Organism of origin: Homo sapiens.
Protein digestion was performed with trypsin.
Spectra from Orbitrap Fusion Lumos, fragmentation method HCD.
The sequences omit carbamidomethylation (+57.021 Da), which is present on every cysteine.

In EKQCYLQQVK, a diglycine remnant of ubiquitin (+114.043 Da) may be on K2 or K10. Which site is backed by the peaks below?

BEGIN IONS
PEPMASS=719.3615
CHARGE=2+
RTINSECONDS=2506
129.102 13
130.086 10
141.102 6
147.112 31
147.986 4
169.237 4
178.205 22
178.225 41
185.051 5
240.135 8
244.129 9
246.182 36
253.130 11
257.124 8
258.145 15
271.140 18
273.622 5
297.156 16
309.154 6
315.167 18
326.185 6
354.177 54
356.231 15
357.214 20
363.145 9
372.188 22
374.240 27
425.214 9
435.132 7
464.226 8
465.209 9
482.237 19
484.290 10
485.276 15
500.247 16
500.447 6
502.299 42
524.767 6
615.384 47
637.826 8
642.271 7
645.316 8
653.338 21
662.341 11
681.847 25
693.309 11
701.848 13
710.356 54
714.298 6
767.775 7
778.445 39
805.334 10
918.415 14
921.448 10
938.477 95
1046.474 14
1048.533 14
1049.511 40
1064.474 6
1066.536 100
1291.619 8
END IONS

Looking at y5 at 615.384, y7 at 938.477 and y8 at 1066.536, the match is with K2, not with K10. Assigned site K2: EK(gg)QCYLQQVK.

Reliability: very high, 99%
Peak annotations: 147.112: y1, 246.182: y2, 374.240: y3, 502.299: y4, 615.384: y5, 778.445: y6, 938.477: y7, 1066.536: y8, 372.188: b2, 500.247: b3, 1291.619: b9, 129.102: y1-H2O, 130.086: y1-NH3, 356.231: y3-H2O, 357.214: y3-NH3, 484.290: y4-H2O, 485.276: y4-NH3, 921.448: y7-NH3, 1049.511: y8-NH3, 354.177: b2-H2O, 482.237: b3-H2O, 642.271: b4-H2O, 805.334: b5-H2O, 918.415: b6-H2O, 1046.474: b7-H2O, 710.356: prec-H2O^2+, 257.124: int. QQ